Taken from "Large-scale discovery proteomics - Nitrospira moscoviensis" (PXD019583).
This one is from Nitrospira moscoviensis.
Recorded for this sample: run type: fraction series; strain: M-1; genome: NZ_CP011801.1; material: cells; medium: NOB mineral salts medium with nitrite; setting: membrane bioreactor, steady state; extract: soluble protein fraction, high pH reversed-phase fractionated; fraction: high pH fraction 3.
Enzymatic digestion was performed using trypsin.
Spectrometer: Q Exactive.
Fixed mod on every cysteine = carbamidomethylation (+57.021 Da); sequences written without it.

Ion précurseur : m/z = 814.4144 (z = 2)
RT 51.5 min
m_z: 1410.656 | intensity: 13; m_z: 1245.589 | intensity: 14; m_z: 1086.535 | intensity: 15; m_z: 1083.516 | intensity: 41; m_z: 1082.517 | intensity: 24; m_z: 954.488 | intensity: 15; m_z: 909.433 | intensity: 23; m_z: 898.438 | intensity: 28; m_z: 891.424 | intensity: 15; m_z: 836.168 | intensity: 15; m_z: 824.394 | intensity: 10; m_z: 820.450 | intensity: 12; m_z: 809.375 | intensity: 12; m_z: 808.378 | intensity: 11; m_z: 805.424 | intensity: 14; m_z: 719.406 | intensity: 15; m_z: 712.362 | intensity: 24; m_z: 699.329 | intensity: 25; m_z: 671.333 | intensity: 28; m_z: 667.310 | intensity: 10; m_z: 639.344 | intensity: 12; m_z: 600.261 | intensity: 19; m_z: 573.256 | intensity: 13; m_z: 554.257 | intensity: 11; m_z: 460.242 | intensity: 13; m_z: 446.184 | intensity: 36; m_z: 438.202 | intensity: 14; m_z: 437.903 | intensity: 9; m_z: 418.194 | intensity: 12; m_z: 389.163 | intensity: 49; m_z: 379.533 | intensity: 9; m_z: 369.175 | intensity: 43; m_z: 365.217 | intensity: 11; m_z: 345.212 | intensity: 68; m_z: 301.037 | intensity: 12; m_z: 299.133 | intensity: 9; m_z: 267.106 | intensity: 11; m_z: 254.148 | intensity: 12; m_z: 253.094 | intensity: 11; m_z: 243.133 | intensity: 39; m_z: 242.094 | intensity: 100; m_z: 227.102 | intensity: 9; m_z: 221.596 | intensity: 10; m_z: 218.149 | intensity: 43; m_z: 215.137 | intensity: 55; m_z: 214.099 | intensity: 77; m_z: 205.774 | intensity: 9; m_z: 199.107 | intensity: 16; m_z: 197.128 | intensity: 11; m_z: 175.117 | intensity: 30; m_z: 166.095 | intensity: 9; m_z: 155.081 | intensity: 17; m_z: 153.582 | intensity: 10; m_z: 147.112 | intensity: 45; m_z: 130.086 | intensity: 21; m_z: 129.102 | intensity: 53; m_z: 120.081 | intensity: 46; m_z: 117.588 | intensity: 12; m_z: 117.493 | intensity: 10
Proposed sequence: EILADHETPVSAFAK (confidence 0.90)
Mods: none; Chemical formula: C73H114N18O24; Calculated mass: 1626.8253 Da; Matched intensity: 29%; Protein: Anthranilate synthase component 1 (trpE, A0A0K2GCN8); Taxon: Nitrospira moscoviensis; Residues whose order the peaks leave open: E1-I2, L3-E7, P9-A12
Ions assigned: 120.08 -> imm. F; 129.10 -> y1-H2O; 130.09 -> y1-NH3; 147.11 -> y1; 215.14 -> a2; 218.15 -> y2; 243.13 -> b2; 365.22 -> y3; 719.41 -> y7; 808.38 -> b7; 820.45 -> y8; 891.42 -> b8-H2O; 909.43 -> b8